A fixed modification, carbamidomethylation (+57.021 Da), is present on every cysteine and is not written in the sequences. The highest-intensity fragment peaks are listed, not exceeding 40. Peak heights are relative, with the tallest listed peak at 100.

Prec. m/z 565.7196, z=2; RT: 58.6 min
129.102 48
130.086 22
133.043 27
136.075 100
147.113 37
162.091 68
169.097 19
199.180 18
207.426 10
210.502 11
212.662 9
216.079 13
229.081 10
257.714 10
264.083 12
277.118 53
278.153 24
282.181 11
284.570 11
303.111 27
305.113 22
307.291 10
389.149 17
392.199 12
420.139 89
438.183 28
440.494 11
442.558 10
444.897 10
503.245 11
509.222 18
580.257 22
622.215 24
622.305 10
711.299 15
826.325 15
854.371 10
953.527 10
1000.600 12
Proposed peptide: (+26)-YDDMAACMK
How sure: 90%
Theoretical neutral mass: 1129.4242 Da
Mass error: +0.4 ppm
Matched intensity: 73%
From protein: 14-3-3 protein zeta/delta (YWHAZ, P63104)
Species: Homo sapiens
Interpreted peaks:
129.102 48 y1-H2O
130.086 22 y1-NH3
133.043 27 Imm-C(cam)
136.075 100 Imm-Y
147.113 37 y1
162.091 68 a1
169.097 19 n/a
199.180 18 n/a
207.426 10 n/a
210.502 11 n/a
212.662 9 n/a
216.079 13 n/a
229.081 10 n/a
257.714 10 n/a
264.083 12 n/a
277.118 53 a2
278.153 24 y2
282.181 11 n/a
284.570 11 n/a
303.111 27 internal-AAC
305.113 22 b2
307.291 10 n/a
389.149 17 internal-DMAA
392.199 12 n/a
420.139 89 b3
438.183 28 y3
440.494 11 n/a
442.558 10 n/a
444.897 10 n/a
503.245 11 n/a
509.222 18 y4
580.257 22 y5
622.215 24 b5
622.305 10 n/a
711.299 15 y6
826.325 15 y7
854.371 10 n/a
953.527 10 n/a
1000.600 12 n/a

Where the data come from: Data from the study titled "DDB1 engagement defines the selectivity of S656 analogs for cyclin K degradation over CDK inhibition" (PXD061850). Species of origin: Homo sapiens. Sample conditions: strain: OCI-AML5; material: cells. enzyme=trypsin. The instrument in this experiment was Q Exactive HF; ions were fragmented by HCD.